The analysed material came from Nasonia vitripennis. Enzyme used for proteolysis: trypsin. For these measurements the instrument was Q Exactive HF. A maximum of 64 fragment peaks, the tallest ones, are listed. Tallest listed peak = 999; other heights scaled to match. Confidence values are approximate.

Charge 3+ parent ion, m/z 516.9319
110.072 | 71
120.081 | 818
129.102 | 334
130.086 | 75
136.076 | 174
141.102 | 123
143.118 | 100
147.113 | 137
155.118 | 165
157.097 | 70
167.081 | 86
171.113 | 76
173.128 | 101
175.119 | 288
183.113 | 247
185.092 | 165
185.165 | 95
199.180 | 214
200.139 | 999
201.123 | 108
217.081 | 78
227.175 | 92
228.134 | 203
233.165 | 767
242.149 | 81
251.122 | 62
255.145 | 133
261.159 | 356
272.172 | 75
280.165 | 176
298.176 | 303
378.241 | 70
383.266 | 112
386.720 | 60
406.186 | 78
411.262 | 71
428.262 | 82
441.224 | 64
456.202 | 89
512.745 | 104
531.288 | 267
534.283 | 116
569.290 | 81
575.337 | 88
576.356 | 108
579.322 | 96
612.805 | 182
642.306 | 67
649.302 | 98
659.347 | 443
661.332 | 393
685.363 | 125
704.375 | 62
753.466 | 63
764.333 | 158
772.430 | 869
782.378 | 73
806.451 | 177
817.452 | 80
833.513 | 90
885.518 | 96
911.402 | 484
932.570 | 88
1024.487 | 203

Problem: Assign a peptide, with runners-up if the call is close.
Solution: NIPSLIFDDKAC[+57.0215]R
Confidence: confident

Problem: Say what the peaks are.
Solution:
immonium F 120.08
y1 175.12
a2 200.14
b2 228.13
int(IPS-H2O) 280.17
int(IPS) 298.18
y3 406.19
int(IPSL) 411.26
y11 3+ 441.22
y7 2+ 456.20
y8 2+ 512.75
y4 534.28
y9 2+ 569.29
y10 2+ 612.81
y5 649.30
y11 2+ 661.33
y6 764.33
y7 911.40
y8 1024.49